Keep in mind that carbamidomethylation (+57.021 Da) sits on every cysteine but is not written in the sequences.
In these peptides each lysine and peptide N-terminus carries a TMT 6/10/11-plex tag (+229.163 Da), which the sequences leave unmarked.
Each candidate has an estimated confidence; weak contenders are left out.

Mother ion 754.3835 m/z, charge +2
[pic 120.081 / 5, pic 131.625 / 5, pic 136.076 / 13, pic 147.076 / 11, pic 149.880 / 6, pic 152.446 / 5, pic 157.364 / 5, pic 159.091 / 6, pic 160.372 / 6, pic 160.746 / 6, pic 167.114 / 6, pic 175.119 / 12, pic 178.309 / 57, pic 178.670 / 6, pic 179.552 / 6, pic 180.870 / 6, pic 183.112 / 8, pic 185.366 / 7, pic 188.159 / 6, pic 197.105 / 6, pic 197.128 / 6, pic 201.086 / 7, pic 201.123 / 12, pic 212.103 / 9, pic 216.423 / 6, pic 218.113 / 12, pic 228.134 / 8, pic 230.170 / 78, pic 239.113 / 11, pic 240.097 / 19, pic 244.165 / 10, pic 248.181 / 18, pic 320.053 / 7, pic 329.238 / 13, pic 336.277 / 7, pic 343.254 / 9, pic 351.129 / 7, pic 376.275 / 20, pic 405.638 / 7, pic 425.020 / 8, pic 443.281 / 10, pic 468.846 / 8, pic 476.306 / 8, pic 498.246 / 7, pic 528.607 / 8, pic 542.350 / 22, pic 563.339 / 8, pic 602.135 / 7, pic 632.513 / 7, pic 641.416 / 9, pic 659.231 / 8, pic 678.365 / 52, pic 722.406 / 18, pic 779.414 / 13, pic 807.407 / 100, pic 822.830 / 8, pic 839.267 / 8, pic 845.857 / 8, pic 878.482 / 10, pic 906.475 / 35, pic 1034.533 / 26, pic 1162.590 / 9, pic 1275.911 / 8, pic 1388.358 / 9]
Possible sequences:
1. VFSDEVQQQAQ	high
PTMs: only the fixed ones | Theoretical neutral mass: 1506.7517 Da | Precursor error: +0.5 ppm | Intensity explained: 45% | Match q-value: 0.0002 | Taxon: Mus musculus | Precursor neutral mass: 1506.752 Da | Residues the ladder does not order: none
Ion assignments:
| m/z | ion |
|---|---|
| 147.076 | y1 |
| 218.113 | y2 |
| 329.238 | b1 |
| 476.306 | b2 |
| 563.339 | b3 |
| 678.365 | b4 |
| 807.407 | b5 |
| 906.475 | b6 |
| 1034.533 | b7 |
| 1162.590 | b8 |
| 201.086 | y2-NH3 |
| 779.414 | a5 |
| 878.482 | a6 |
| 120.081 | immonium F |
| 230.170 | intact tag |

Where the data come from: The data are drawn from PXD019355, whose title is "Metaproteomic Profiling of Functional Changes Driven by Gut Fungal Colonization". Organism: Mus musculus. The sample: material: jejunal tissue. The enzyme used for digestion was trypsin. These are HCD spectra acquired on Orbitrap Fusion Lumos.